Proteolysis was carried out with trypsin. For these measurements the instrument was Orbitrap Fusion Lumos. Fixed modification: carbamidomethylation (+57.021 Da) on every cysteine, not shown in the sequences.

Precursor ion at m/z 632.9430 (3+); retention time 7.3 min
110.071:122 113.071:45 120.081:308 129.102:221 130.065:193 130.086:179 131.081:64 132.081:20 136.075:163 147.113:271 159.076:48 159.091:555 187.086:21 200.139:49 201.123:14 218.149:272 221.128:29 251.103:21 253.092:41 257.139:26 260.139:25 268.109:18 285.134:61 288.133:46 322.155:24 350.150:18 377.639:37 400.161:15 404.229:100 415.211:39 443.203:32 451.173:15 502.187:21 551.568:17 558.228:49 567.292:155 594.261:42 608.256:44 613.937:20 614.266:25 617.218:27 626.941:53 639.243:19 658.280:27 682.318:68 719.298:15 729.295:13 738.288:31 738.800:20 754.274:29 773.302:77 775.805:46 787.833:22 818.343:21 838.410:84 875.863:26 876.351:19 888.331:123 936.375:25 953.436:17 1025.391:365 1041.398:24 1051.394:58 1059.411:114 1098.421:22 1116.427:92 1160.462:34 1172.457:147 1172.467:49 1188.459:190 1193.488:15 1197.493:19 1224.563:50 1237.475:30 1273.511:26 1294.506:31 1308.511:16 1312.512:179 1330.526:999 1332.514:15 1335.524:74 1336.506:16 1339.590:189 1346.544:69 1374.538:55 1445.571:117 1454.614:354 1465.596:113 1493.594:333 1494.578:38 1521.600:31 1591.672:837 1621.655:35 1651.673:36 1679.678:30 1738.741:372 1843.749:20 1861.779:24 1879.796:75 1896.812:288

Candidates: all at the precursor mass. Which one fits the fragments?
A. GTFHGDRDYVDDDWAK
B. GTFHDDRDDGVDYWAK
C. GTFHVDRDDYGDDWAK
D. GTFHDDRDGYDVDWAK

Candidate B: GTFHDDRDDGVDYWAK. Matched b and y ions stand at 11 for A, 22 for B, 11 for C and 15 for D.

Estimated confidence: 99%
Peak annotations: b_12 1330.526 | y_13 1591.672 | W immonium 159.091 | y_14 1738.741 | y_12 1454.614 | b_13 1493.594 | F immonium 120.081 | parent 1896.812 | y_2 218.149 | y_1 147.113 | y_1-H2O 129.102 | y_11 1339.590 | y_1-NH3 130.086 | b_12-H2O 1312.512 | Y immonium 136.075 | y_4 567.292 | H immonium 110.071 | b_9 1059.411 | a_13 1465.596 | y_3 404.229 | b_10 1116.427 | y_7 838.410 | y_5 682.318 | a_2 131.081 | int FH 285.134 | parent-H2O+++ 626.941 | y_10 1224.563 | y_2-H2O 200.139 | b_5 558.228 | b_2 159.076 | b_3-H2O 288.133 | b_11++ 608.256 | int HD 253.092 | a_4 415.211 | a_14 1651.673 | b_4 443.203 | b_13-H2O++ 738.288 | b_14 1679.678 | int FH-CO 257.139 | b_15++ 875.863 | y_15+++ isotope 614.266 | b_9-H2O 1041.398 | int YW-CO 322.155 | b_10-H2O 1098.421 | y_13-NH3++ 787.833 | int DDRD 502.187 | y_15+++ 613.937 | b_11-H2O 1197.493 | int YW 350.150 | y_8 953.436 | int FHD 400.161 | y_12-NH3++ 719.298 | y_2-NH3 201.123